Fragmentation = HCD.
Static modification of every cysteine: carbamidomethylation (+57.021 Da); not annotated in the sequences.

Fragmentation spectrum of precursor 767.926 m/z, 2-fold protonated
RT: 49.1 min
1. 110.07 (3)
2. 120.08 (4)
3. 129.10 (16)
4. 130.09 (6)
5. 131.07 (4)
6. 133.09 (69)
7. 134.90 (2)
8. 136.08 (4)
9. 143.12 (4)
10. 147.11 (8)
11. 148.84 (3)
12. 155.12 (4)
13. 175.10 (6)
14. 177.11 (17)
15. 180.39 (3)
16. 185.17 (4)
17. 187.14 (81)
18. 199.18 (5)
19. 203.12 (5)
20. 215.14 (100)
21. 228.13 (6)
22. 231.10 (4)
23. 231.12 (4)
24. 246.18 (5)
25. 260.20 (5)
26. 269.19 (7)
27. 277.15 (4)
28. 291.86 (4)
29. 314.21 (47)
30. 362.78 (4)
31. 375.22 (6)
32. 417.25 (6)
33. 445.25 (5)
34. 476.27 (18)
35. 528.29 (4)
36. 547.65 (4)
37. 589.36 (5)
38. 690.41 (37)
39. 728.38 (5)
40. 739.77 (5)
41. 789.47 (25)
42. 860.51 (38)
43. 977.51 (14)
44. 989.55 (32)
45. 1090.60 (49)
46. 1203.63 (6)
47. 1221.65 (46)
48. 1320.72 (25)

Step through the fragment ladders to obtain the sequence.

Precursor neutral mass is 1533.837 Da (m/z 767.926, charge state 2+).

In the y series, reading runs from the C-terminus and begins at water plus a proton (19.018):
y1 147.11: +128.09 = K
y2 246.18: +99.07 = V
y3 375.22: +129.04 = E
y4 476.27: +101.05 = T
y5 589.36: +113.09 = L/I
y6 690.41: +101.05 = T
y7 789.47: +99.06 = V
y8 860.51: +71.04 = A
y9 989.55: +129.04 = E
y10 1090.60: +101.05 = T
y11 1221.65: +131.05 = M
y12 1320.72: +99.07 = V
What is left from the last y ion to MH+: 214.12 = a gap consistent with L/I + T

b series, read from the N-terminus, starting from a proton (1.007):
b2 215.14: +214.13 = a gap consistent with L/I + T
b3 314.21: +99.07 = V
b4 445.25: +131.04 = M

These singly charged ions give only part of the sequence: {214.13}VMTEAVTLTEVK. Leu and Ile weigh the same, so both are written L.

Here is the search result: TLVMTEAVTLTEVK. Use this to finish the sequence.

214.13: TL, 214.132 by calculation
The peptide's calculated mass is 1533.832 Da.

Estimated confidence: 99%
Peak assignments: 147.11 (y1), 246.18 (y2), 375.22 (y3), 476.27 (y4), 589.36 (y5), 690.41 (y6), 789.47 (y7), 860.51 (y8), 989.55 (y9), 1090.60 (y10), 1221.65 (y11), 1320.72 (y12), 215.14 (b2), 314.21 (b3), 445.25 (b4), 129.10 (y1-18), 130.09 (y1-17), 1203.63 (y11-18), 528.29 (b5-18), 728.38 (b7-18), 187.14 (a2), 417.25 (a4), 203.12 (VM-28 internal), 231.10 (TE internal), 231.12 (VM internal)